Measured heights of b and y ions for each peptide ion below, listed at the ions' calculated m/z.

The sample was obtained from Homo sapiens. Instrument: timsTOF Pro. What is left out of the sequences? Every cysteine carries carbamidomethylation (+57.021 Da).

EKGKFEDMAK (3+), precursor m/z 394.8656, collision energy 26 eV
258.145 315 b2
349.190 233 y3
434.715 999 y7^2
463.226 329 y8^2
464.217 329 y4
527.273 534 y9^2
593.260 486 y5
719.372 226 b6
740.328 493 y6
834.399 171 b7
925.445 68 y8
965.440 150 b8

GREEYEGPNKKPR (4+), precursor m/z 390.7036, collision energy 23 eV
214.130 209 b2
272.172 356 y2
321.706 191 y5^2
343.172 408 b3
370.232 999 y6^2
398.743 278 y7^2
400.267 625 y3
463.264 521 y8^2
472.215 782 b4
528.362 860 y4
544.796 191 y9^2
635.278 452 b5
642.405 504 y5
739.457 365 y6
764.321 200 b6
796.479 539 y7
925.521 261 y8

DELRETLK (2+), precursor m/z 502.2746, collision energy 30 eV
245.077 226 b2
260.197 277 y2
361.245 175 y3
490.287 62 y4
514.262 339 b4
643.305 271 b5
646.388 378 y5
744.352 999 b6
759.472 339 y6
857.436 824 b7
888.515 226 y7

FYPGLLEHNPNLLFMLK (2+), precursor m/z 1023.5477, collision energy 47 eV
260.197 920 y2
311.139 329 b2
391.237 579 y3
408.192 145 b3
465.213 158 b4
538.306 999 y4
578.297 776 b5
651.390 329 y5
691.381 683 b6
764.474 342 y6
820.424 500 b7
957.483 880 b8
975.570 526 y8
1071.526 579 b9
1089.613 802 y9
1226.671 552 y10
1355.714 145 y11

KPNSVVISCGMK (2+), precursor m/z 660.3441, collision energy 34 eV
278.153 331 y2
335.175 999 y3
340.198 331 b3
427.230 238 b4
495.205 651 y4
526.298 139 b5
582.237 296 y5
625.367 360 b6
695.321 476 y6
738.451 383 b7
794.390 645 y7
825.483 349 b8
893.458 58 y8
980.490 139 y9
1042.535 64 b10
1094.533 139 y10
1173.575 58 b11
1191.586 296 y11

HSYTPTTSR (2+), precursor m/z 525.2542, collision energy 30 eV
225.098 770 b2
262.151 223 y2
363.199 230 y3
388.162 338 b3
464.246 169 y4
489.209 149 b4
561.299 999 y5
662.347 250 y6
687.310 236 b6
825.410 641 y7
875.389 175 b8
912.442 500 y8

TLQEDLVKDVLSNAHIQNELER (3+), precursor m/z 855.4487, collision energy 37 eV
215.139 749 b2
417.246 432 y3
472.240 96 b4
519.770 96 y8^2
521.774 778 b9^2
546.288 941 y4
555.289 384 y9^2
571.309 413 b10^2
587.267 221 b5
627.851 125 b11^2
655.826 336 y11^2
660.331 480 y5
700.351 999 b6
712.368 230 y12^2
728.388 96 b13^2
761.902 490 y13^2
788.390 240 y6
799.420 240 b7
819.416 423 y14^2
832.436 96 b15^2
883.463 567 y15^2
888.978 701 b16^2
901.474 211 y7
932.997 298 y16^2
953.007 211 b17^2
989.539 394 y17^2
1038.533 202 y8
1042.542 211 b9
1047.053 442 y18^2
1074.550 634 b19^2
1111.574 922 y19^2
1131.092 586 b20^2
1141.610 96 b10
1175.604 577 y20^2
1195.614 125 b21^2
1223.613 423 y10
1310.645 355 y11

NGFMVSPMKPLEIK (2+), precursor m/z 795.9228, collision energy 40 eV
260.197 206 y2
319.140 999 b3
389.239 110 y3
450.181 251 b4
502.324 64 y4
549.249 105 b5
599.376 309 y5
636.281 172 b6
727.471 154 y6
858.512 111 y7
955.565 74 y8
992.469 61 b9
1042.597 174 y9
1141.665 105 y10
1202.606 49 b11
1272.705 86 y11
1331.649 89 b12
1444.733 37 b13

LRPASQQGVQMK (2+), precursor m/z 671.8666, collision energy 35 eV
270.192 852 b2
278.153 999 y2
438.282 802 b4
653.373 360 b6
781.432 999 b7
838.453 966 b8
937.521 737 b9
1065.580 704 b10
1073.541 884 y10

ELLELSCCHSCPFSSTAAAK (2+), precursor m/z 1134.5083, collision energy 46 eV
289.187 816 y3
461.272 652 y5
485.261 897 b4
548.304 897 y6
598.345 510 b5
879.457 754 y9
1126.520 999 y11

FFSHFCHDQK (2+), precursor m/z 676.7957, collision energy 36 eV
275.171 442 y2
295.144 579 b2
390.198 333 y3
519.235 80 b4
527.257 340 y4
666.303 80 b5
687.288 999 y5
834.356 731 y6
963.393 297 b7
971.415 413 y7
1058.447 326 y8
1078.420 304 b8
1205.516 72 y9

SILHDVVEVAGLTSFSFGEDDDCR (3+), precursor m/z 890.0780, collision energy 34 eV
335.150 261 y2
450.177 488 y3
496.774 159 b9^2
667.751 999 y11^2
680.230 250 y5
764.430 431 b7
784.920 726 b15^2
866.294 420 y7
893.473 795 b8
952.902 409 y17^2
995.002 136 b19^2
1052.515 125 b20^2
1110.029 329 b21^2

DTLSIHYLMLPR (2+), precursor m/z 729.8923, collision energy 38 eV
217.082 441 b2
272.172 162 y2
330.166 296 b3
385.256 229 y3
417.198 195 b4
516.296 530 y4
530.282 56 b5
629.380 586 y5
667.341 458 b6
792.444 999 y6
830.404 340 b7
929.503 659 y7
943.488 112 b8
1042.587 56 y8
1074.529 223 b9
1129.619 73 y9
1187.613 352 b10
1242.703 128 y10